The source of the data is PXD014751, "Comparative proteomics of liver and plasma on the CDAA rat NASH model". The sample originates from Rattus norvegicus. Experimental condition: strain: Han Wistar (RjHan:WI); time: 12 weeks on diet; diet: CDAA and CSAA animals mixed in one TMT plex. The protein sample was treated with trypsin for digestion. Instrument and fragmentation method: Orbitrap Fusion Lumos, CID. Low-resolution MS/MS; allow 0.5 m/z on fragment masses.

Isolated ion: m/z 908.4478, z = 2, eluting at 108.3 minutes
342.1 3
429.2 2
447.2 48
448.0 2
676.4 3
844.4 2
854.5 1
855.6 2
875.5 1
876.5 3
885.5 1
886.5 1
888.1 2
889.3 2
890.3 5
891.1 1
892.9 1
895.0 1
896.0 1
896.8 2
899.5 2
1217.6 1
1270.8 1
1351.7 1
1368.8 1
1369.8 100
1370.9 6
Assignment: (tmt)-QLQQQGQETVPEDS (85%); or anything else (15%)
Calculated monoisotopic mass: 1814.8849 Da
Error: -2.1 ppm
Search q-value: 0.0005
Organism: Rattus norvegicus
Order not shown by the fragments: Q1-V10, P11-S14
Peak labels:
- 447.2: y4
- 448.0: y4 isotope
- 1369.8: b10
- 1370.9: b10 isotope